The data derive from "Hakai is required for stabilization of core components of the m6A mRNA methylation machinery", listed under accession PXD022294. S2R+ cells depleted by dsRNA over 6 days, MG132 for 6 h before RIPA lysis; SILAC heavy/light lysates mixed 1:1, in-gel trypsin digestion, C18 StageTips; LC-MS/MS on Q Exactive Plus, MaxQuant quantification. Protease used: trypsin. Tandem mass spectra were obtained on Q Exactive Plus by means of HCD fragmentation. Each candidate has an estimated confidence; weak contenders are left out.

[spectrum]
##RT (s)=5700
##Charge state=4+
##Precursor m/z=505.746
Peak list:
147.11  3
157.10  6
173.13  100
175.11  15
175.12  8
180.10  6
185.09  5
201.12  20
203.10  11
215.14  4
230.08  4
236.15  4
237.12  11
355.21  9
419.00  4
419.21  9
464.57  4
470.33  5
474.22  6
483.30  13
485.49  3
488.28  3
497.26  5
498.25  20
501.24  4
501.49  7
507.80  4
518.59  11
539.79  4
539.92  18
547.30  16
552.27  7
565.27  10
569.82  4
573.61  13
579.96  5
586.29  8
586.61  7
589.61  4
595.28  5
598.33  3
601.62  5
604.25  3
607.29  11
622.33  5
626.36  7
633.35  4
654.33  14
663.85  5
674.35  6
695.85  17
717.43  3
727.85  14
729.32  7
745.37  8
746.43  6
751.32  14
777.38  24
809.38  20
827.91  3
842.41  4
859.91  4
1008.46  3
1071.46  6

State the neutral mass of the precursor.
2018.955 Da, i.e. (m/z − 1.00728) × 4.

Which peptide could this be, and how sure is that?
SLTTYM(+15.99)NDRIFDKPM(+15.99)R [0.99]

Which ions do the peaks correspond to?
a2 at 173.13 | internal TT-CO at 175.11 | y1 at 175.12 | internal TT-H2O at 185.09 | b2 at 201.12 | internal TT at 203.10 | internal LT at 215.14 | y3-CH4SO at 355.21 | y3 at 419.21 | y4-CH4SO at 483.30 | precursor-H2O++++ at 501.24 | precursor-NH3++++ at 501.49 | y8-CH4SO++ at 507.80 | y8++ at 539.79 | y12+++ at 539.92 | y4 at 547.30 | y13+++ at 573.61 | y5-CH4SO at 598.33 | y14+++ at 607.29 | y10-CH4SO++ at 622.33 | y10++ at 654.33 | y11-CH4SO++ at 695.85 | y11++ at 727.85 | y12-CH4SO++ at 777.38 | y12++ at 809.38 | y13-CH4SO++ at 827.91 | y13++ at 859.91

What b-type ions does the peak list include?
b2.

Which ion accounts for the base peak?
Peak at m/z 173.13, assigned a2: the first 2 residues (SL), charge 1+, minus CO.

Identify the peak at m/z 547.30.
m/z 547.30 is identified as y4, representing the last 4 residues (KPMR), charge 1+.